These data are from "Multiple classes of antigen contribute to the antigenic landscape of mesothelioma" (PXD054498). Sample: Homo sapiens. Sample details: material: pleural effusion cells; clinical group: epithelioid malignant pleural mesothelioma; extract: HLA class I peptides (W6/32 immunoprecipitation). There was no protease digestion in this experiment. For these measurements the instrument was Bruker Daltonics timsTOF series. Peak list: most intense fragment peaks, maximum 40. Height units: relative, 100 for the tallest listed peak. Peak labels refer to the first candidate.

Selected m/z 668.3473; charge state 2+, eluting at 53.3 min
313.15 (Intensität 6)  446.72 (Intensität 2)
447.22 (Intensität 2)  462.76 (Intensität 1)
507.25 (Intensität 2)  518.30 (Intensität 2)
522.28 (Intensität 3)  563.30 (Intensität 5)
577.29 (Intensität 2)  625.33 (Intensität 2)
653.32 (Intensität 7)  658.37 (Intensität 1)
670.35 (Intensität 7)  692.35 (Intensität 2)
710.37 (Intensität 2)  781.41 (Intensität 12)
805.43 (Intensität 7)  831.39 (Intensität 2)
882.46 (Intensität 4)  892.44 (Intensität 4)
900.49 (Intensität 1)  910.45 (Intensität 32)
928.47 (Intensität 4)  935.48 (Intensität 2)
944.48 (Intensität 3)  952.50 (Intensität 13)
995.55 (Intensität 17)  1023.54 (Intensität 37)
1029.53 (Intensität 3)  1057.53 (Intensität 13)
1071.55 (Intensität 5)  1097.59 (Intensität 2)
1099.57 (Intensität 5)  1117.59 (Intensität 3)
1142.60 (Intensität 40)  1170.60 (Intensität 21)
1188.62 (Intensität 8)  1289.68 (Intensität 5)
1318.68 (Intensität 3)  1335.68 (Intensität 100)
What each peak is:
313.15	y(2) +FF
1117.59	y(8)
522.28	b(4)
653.32	b(5) +M
781.41	b(6) +K
910.45	b(7) +E
1023.54	b(8) +L
1170.60	b(9) +F
952.50	y(7)-H2O
1099.57	y(8)-H2O
892.44	b(7)-H2O
446.72	b(7)-H2O++
447.22	b(7)-NH3++
577.29	b(9)-NH3++
625.33	a(5)
882.46	a(7)
995.55	a(8)
1142.60	a(9)
1335.68	precursor
518.30	KELF internal
563.30	FRMK internal
Possible peptides:
#1 AFFRMKELFF (99%)
PTMs: none; Molecular formula: C67H94N14O13S; Theoretical neutral mass: 1334.6846 Da; Error: -3.4 ppm; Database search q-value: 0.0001; Protein: CCR4-NOT transcription complex subunit 8 (CNOT8, Q9UFF9); Residues: 237-246; Taxon: Homo sapiens